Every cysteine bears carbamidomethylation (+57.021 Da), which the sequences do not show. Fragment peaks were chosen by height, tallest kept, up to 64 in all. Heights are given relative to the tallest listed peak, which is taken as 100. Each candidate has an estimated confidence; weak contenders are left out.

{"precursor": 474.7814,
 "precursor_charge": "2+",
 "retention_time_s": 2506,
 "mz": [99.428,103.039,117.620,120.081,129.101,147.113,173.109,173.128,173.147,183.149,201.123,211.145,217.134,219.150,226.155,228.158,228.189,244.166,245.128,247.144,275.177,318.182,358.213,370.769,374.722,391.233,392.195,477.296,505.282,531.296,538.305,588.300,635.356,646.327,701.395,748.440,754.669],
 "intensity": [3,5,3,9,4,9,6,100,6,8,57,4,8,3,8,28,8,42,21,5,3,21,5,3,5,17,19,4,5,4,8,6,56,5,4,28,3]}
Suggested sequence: SILPFFPK
How sure: 99%
Elemental formula: C49H73N9O10 | Intensity explained: 81% | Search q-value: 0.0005 | From protein: Angiotensin-converting enzyme (ACE, F6ZSR4) | Residues: 817-824 | Organism: Equus caballus | Neutral mass: 947.548 Da | Residues the ladder does not order: S1-I2
Assignments: y_1+ 147.113, y_2+ 244.166, y_3+ 391.233, y_4+ 538.305, y_5+ 635.356, y_5++ 318.182, y_6+ 748.440, y_6++ 374.722, b_2+ 201.123, y_1-H2O+ 129.101, y_2-H2O+ 226.155, a_2+ 173.128, int(LP-CO) 183.149, int(LP) 211.145, int(PF-CO) 217.134, int(PF) 245.128, int(LPF) 358.213, int(PFF) 392.195, int(LPFF) 505.282, imm F 120.081

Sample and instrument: Taxonomy: Equus caballus. Sample details: material: spermatozoa (semen pellet). Proteolysis was carried out with trypsin. Data were collected with HCD fragmentation on Q Exactive HF.